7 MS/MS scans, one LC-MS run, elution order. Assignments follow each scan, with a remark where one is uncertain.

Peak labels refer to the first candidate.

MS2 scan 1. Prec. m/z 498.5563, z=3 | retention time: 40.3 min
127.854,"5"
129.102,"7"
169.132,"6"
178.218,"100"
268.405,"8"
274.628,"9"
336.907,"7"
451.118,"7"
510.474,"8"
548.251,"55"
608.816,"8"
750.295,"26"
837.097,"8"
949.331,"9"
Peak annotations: 129.102 -> y1-H2O; 274.628 -> y5²⁺; 548.251 -> y5; 750.295 -> b5
Candidate: K[GG]TC[Carbamidomethyl]MDPVPSC[Carbamidomethyl]GK - low, 60%; or anything else - low, 40%

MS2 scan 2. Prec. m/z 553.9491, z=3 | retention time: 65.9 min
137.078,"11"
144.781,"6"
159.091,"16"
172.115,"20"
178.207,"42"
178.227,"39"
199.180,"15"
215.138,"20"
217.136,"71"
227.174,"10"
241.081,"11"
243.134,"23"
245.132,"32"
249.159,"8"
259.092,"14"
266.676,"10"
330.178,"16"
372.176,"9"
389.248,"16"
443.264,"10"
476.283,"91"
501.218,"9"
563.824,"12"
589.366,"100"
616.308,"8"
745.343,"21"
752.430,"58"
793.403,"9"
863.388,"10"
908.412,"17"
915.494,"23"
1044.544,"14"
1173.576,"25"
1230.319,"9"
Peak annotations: 199.180 -> internal LL-CO; 215.138 -> internal LE-CO; 217.136 -> a2; 227.174 -> internal LL; 241.081 -> internal EE-H2O; 243.134 -> internal LE; 245.132 -> b2; 259.092 -> internal EE; 330.178 -> internal SK[GG]; 372.176 -> internal LEE; 389.248 -> y2; 443.264 -> internal LSK[GG]; 476.283 -> y3; 501.218 -> internal LEEE; 589.366 -> y4; 616.308 -> b5; 745.343 -> b6; 752.430 -> y5; 908.412 -> b7; 915.494 -> y6; 1044.544 -> y7; 1173.576 -> y8
Candidate: MLLEEEYYLSK[GG]K - high, 85%; or MLLEEEYYLSKK[GG] - very low, 15%
Elemental formula: C75H118N16O24S; Error: +1.8 ppm; Taxon: Homo sapiens; Order taken from the database: M1-L2, L3-E4, K11-K12

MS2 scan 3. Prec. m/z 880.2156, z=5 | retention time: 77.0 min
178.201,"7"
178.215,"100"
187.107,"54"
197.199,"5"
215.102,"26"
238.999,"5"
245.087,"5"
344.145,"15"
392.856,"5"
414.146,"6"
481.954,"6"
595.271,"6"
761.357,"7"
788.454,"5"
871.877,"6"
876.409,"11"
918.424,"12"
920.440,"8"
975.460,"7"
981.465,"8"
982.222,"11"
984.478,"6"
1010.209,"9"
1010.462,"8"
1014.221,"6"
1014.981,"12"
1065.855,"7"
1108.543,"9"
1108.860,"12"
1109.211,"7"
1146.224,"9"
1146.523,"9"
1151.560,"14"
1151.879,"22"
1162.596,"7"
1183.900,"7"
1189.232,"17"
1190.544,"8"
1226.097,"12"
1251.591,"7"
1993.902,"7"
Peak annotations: 187.107 -> a2; 215.102 -> b2; 344.145 -> b3; 595.271 -> y5; 761.357 -> y13²⁺; 918.424 -> y16²⁺; 920.440 -> y8; 984.478 -> y24³⁺; 1108.543 -> y27³⁺; 1151.560 -> y28³⁺; 1189.232 -> y29³⁺
Candidate: DVEMGNSVIEENEMKK[GG]PYQLIAQDNETEKPIDSETKM - low, 45%; or DVEMGNSVIEENEMK[GG]KPYQLIAQDNETEKPIDSETKM - low, 45%
Taxon: Homo sapiens

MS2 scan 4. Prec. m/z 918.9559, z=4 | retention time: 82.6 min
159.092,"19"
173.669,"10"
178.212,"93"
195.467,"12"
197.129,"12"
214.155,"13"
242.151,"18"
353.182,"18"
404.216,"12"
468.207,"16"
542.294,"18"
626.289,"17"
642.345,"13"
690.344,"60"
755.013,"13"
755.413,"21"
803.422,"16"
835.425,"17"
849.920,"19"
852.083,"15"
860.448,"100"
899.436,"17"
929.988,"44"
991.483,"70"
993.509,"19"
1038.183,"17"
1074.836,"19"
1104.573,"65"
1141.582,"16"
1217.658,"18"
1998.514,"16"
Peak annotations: 159.092 -> imm(W); 214.155 -> a2; 242.151 -> b2; 353.182 -> b3-NH3; 404.216 -> y4; 468.207 -> b4-NH3; 690.344 -> y7; 803.422 -> y8; 860.448 -> y9; 929.988 -> y17²⁺; 991.483 -> y10; 1104.573 -> y11; 1217.658 -> y12
Candidate: QLQDMQDVGKVDAAWEPSK[GG]NTLIMGLGTQGAEK - high, 90%
Elemental formula: C156H254N44O54S2; Error: +0.6 ppm; Taxon: Homo sapiens; Order taken from the database: Q1-L2, Q3-E16, P17-T21, G27-Q29, G30-K33

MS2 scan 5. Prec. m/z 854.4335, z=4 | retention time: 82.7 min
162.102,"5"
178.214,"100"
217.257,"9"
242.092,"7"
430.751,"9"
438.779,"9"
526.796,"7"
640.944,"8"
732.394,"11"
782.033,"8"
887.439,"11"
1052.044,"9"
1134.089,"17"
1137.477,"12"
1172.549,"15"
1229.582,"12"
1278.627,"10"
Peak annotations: 430.751 -> y7²⁺; 732.394 -> y6; 1052.044 -> y17²⁺
Candidate: AQGHGAK[GG]GDNVYEFHLEFLDLVKPEPVYK - low, 45%; or AQGHGAKGDNVYEFHLEFLDLVK[GG]PEPVYK - very low, 10%; or anything else - low, 45%

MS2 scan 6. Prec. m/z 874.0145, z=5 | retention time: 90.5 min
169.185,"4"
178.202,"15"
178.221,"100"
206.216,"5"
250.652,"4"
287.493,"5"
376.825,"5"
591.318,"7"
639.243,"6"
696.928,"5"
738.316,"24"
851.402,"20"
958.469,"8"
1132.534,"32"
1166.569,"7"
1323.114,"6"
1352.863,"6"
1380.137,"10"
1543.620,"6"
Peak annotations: 591.318 -> y5; 639.243 -> b7; 738.316 -> b8; 851.402 -> b9; 1132.534 -> y18²⁺; 1323.114 -> y21²⁺
Candidate: NHSEGGGVIVNNTESILMSYDHVELTFNDM[Oxidation]K[GG]NVPEAFK - low, 45%; or NHSEGGGVIVNNTESILM[Oxidation]SYDHVELTFNDMK[GG]NVPEAFK - very low, 10%; or anything else - low, 45%

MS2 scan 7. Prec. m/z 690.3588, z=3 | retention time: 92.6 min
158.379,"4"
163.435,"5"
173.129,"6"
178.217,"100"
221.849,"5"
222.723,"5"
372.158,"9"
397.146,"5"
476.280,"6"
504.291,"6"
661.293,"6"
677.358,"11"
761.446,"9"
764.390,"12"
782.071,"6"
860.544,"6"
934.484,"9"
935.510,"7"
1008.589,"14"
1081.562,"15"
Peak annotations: 476.280 -> y3; 661.293 -> b6; 677.358 -> y5; 761.446 -> y13²⁺; 764.390 -> y6; 934.484 -> y8; 1081.562 -> y9
Candidate: EAMTDIITLFGLSSNSK[GG]K - high, 85%; or anything else - very low, 15%
Elemental formula: C89H149N23O31S; Error: +1.7 ppm; Taxon: Homo sapiens; Order taken from the database: E1-D5, I7-L9, G11-L12, S14-N15, S16-K18

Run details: Organism of origin: Homo sapiens. Conditions of this sample: strain: HEK293T; material: cells; genotype: mysterin ATPase mutant (K2426A/K2775A) overexpression; extract: K-ε-GG ubiquitin remnant peptide enrichment. Cleavage enzyme: trypsin. Which instrument and fragmentation? Orbitrap Fusion Lumos and HCD.